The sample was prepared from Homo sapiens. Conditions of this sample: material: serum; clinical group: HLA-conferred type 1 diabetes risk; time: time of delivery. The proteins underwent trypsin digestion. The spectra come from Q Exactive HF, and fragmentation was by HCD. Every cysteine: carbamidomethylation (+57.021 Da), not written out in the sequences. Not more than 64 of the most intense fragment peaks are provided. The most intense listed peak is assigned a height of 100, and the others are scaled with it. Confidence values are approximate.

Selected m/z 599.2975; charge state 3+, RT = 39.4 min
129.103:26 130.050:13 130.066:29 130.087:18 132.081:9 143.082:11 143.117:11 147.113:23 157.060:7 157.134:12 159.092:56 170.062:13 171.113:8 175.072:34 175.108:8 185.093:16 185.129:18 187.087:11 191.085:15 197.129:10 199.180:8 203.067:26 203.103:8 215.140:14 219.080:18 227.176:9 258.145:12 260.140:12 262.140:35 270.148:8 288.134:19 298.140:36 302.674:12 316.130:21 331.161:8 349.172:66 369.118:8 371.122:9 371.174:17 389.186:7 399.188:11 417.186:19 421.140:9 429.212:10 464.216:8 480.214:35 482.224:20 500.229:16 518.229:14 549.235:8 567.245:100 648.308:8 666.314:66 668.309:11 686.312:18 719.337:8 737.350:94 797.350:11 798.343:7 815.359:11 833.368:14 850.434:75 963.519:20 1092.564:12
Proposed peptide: DSITTWEILAVSMSDK, probability 0.99
PTMs: none | Elemental formula: C78H126N18O28S | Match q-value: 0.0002 | Organism: Homo sapiens | Neutral mass: 1794.871 Da | Order not shown by the fragments: D1-S2, I3-W6
Fragment annotation:
147.11 → y1
262.14 → y2
349.17 → y3
480.21 → y4
567.25 → y5
666.31 → y6
737.35 → y7
850.43 → y8
963.52 → y9
1092.56 → y10
203.07 → b2
833.37 → b7
129.10 → y1-H2O
130.09 → y1-NH3
331.16 → y3-H2O
549.24 → y5-H2O
648.31 → y6-H2O
719.34 → y7-H2O
298.14 → b3-H2O
399.19 → b4-H2O
686.31 → b6-H2O
815.36 → b7-H2O
175.07 → a2
143.12 → internal AV-CO
157.13 → internal LA-CO
171.11 → internal AV
175.11 → internal TT-CO
185.09 → internal TT-H2O
185.13 → internal LA
191.09 → internal SM-CO
197.13 → internal IT-H2O
199.18 → internal IL-CO
203.10 → internal TT
215.14 → internal IT
219.08 → internal SM
227.18 → internal IL
258.15 → internal AVS
260.14 → internal TW-CO
288.13 → internal TW
316.13 → internal WE
371.17 → internal TTW-H2O
389.19 → internal TTW
421.14 → internal SMSD
429.21 → internal WEI
518.23 → internal TTWE
159.09 → W immonium